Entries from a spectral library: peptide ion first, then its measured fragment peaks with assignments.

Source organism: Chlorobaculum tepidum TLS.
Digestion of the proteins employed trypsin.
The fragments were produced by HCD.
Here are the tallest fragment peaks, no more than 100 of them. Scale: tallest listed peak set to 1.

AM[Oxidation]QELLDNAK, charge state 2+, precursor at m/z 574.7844
185.09 -> 0.06
186.12 -> 0.06
195.08 -> 0.04
202.05 -> 0.11
203.09 -> 0.03
203.10 -> 0.28
205.06 -> 0.03
212.10 -> 0.06
213.09 -> 0.05
218.15 -> 0.05 (y2)
219.08 -> 0.14 (b2)
230.11 -> 0.04
230.99 -> 0.03
231.08 -> 0.06
231.10 -> 0.24
238.39 -> 0.03
240.10 -> 0.11
241.08 -> 0.04
243.25 -> 0.03
249.09 -> 0.12
249.16 -> 0.09
255.14 -> 0.06
258.11 -> 0.04
262.14 -> 0.11
272.17 -> 0.09
283.14 -> 0.05 (b3-64)
285.17 -> 0.07
295.64 -> 0.03
310.66 -> 0.04
311.13 -> 0.07
316.10 -> 0.03
332.19 -> 0.08 (y3)
343.16 -> 0.04
347.14 -> 0.03 (b3)
359.20 -> 0.09
362.10 -> 0.04
371.19 -> 0.05
378.13 -> 0.08
401.09 -> 0.03
412.18 -> 0.03 (b4-64)
419.20 -> 0.04
443.16 -> 0.04
447.22 -> 0.13 (y4)
448.27 -> 0.04
449.72 -> 0.04
450.73 -> 0.04
456.74 -> 0.07 (y8-18^2+)
459.74 -> 0.04
461.45 -> 0.03
500.52 -> 0.03
542.79 -> 0.14 (precursor-64^2+)
560.30 -> 0.14 (y5)
568.30 -> 0.05
568.64 -> 0.07
569.34 -> 1.00
610.37 -> 0.04
624.32 -> 0.03
640.83 -> 0.04
670.39 -> 0.25
673.39 -> 0.17 (y6)
725.72 -> 0.04
732.89 -> 0.07
748.36 -> 0.04
766.20 -> 0.04
771.44 -> 0.48
802.43 -> 0.15 (y7)
816.85 -> 0.04
827.45 -> 0.04
838.02 -> 0.04
854.47 -> 0.28
894.46 -> 0.04
912.48 -> 0.09 (y8-18)
913.46 -> 0.17 (y8-17)
918.47 -> 0.20
930.49 -> 0.18 (y8)
1019.52 -> 0.04
P(correct): 0.99

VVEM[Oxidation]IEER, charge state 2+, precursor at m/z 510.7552
182.38 -> 0.08
195.08 -> 0.10
199.14 -> 0.17 (b2)
223.11 -> 0.10
237.13 -> 0.11
259.08 -> 0.15
263.80 -> 0.08
304.16 -> 0.28 (y2)
360.22 -> 0.10
379.60 -> 0.09
381.20 -> 0.10
422.76 -> 0.09
433.21 -> 0.14 (y3)
443.18 -> 0.09
445.14 -> 0.08
466.53 -> 0.09
546.29 -> 0.13 (y4)
629.33 -> 0.14 (y5-64)
669.78 -> 0.11
669.85 -> 0.08
693.33 -> 0.18 (y5)
758.37 -> 1.00 (y6-64)
822.37 -> 0.71 (y6)
844.90 -> 0.10
857.44 -> 0.17 (y7-64)
1000.44 -> 0.11
1000.61 -> 0.11
1006.08 -> 0.10
P(correct): 0.99

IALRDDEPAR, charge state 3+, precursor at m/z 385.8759
185.13 -> 0.08 (b2)
185.76 -> 0.05
193.10 -> 0.11
211.68 -> 0.04
221.09 -> 0.06
221.13 -> 0.06
233.78 -> 0.05
237.12 -> 0.11
239.64 -> 0.04
247.13 -> 0.06
253.17 -> 0.10
277.09 -> 0.05
289.15 -> 0.06
324.14 -> 0.21
326.18 -> 0.14 (y3-17)
341.28 -> 0.05
342.19 -> 0.05
343.21 -> 0.50 (y3)
347.09 -> 0.05
360.74 -> 0.05
368.17 -> 0.19
371.23 -> 0.08
395.20 -> 0.50
428.26 -> 0.06
472.25 -> 0.32 (y4)
477.25 -> 0.07 (y8-18^2+)
486.25 -> 0.33 (y8^2+)
494.27 -> 0.07
500.24 -> 0.11 (int. LRDD)
521.77 -> 1.00 (y9^2+)
551.29 -> 0.07
571.28 -> 0.46
587.28 -> 0.13 (y5)
629.29 -> 0.15
654.57 -> 0.05
670.71 -> 0.06
672.33 -> 0.11
675.37 -> 0.06
693.38 -> 0.07
700.33 -> 0.30
702.31 -> 0.21 (y6)
840.42 -> 0.19
841.38 -> 0.12 (y7-17)
875.88 -> 0.06
886.43 -> 0.05
1001.92 -> 0.08
1002.15 -> 0.07
P(correct): 0.99

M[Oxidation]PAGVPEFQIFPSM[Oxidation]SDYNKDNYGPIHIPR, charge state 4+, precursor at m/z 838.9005
181.10 -> 0.15 (b2-64)
185.09 -> 0.13 (int. PS)
185.16 -> 0.16
192.73 -> 0.13
199.11 -> 0.25 (int. PE-28)
202.08 -> 0.18
207.10 -> 0.13
226.12 -> 0.19 (int. PAG)
227.10 -> 0.40 (int. PE)
245.09 -> 0.20 (b2)
248.16 -> 0.28
255.64 -> 0.13
260.70 -> 0.15
272.17 -> 0.93 (y2)
276.13 -> 0.54 (int. FQ)
331.12 -> 0.24
348.15 -> 0.17
360.85 -> 0.16
385.26 -> 0.42 (y3)
400.19 -> 0.19
418.27 -> 0.29
444.23 -> 0.43 (a5)
459.19 -> 0.17
472.22 -> 1.00 (b5)
502.23 -> 0.55 (int. PEFQ)
522.31 -> 0.48 (y4)
530.22 -> 0.18
534.09 -> 0.17
547.31 -> 0.22
636.32 -> 0.15
636.40 -> 0.15
660.40 -> 0.20
670.96 -> 0.16
698.32 -> 0.89 (b7)
712.37 -> 0.17 (y12^2+)
732.45 -> 0.34 (y6)
785.39 -> 0.15
789.47 -> 0.89 (y7)
845.39 -> 0.21 (b8)
894.94 -> 0.18 (y15^2+)
909.44 -> 0.19 (b9-64)
920.51 -> 0.23
936.96 -> 0.16
952.53 -> 0.31 (y8)
973.45 -> 0.81 (b9)
979.97 -> 0.17
980.46 -> 0.18
985.55 -> 0.19
1002.11 -> 0.19
1012.47 -> 0.31
1019.99 -> 0.38
1028.50 -> 0.90 (y18-64^2+)
1049.55 -> 0.62 (y9-17)
1052.48 -> 0.25
1054.52 -> 0.41
1060.49 -> 0.28 (y18^2+)
1061.00 -> 0.99
1066.58 -> 0.65 (y9)
1084.61 -> 0.27
1102.04 -> 0.22 (y19-64^2+)
1134.03 -> 0.21 (y19^2+)
1148.62 -> 0.39
1181.61 -> 0.70 (y10)
1219.66 -> 0.53
1283.66 -> 0.16
1309.70 -> 0.20 (y11)
1406.71 -> 0.17 (y12-17)
1414.02 -> 0.19
1423.74 -> 0.24 (y12)
1535.39 -> 0.18
1586.81 -> 0.27 (y13)
1648.87 -> 0.17
1756.00 -> 0.20
P(correct): 0.99

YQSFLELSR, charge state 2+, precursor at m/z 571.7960
181.06 -> 0.02
181.09 -> 0.02
181.10 -> 0.30
184.09 -> 0.01
184.12 -> 0.01
207.11 -> 0.01
207.42 -> 0.01
243.13 -> 0.03 (int. LE)
245.12 -> 0.02 (y2-17)
254.15 -> 0.01
258.08 -> 0.02
262.15 -> 0.05 (y2)
275.10 -> 0.11 (b2-17)
280.96 -> 0.02
292.13 -> 0.16 (b2)
348.19 -> 0.02 (int. SFL)
358.21 -> 0.02 (y3-17)
361.15 -> 0.02 (b3-18)
375.23 -> 0.09 (y3)
379.16 -> 0.02 (b3)
409.52 -> 0.02
454.15 -> 0.01
458.54 -> 0.01
467.98 -> 0.02
481.26 -> 0.08 (y8-18^2+)
504.28 -> 0.13 (y4)
520.46 -> 0.02
617.36 -> 0.16 (y5)
764.43 -> 0.18 (y6)
828.62 -> 0.02
833.45 -> 0.04 (y7-18)
851.46 -> 1.00 (y7)
961.51 -> 0.02 (y8-18)
962.49 -> 0.16 (y8-17)
979.52 -> 0.05 (y8)
1002.60 -> 0.03
P(correct): 0.99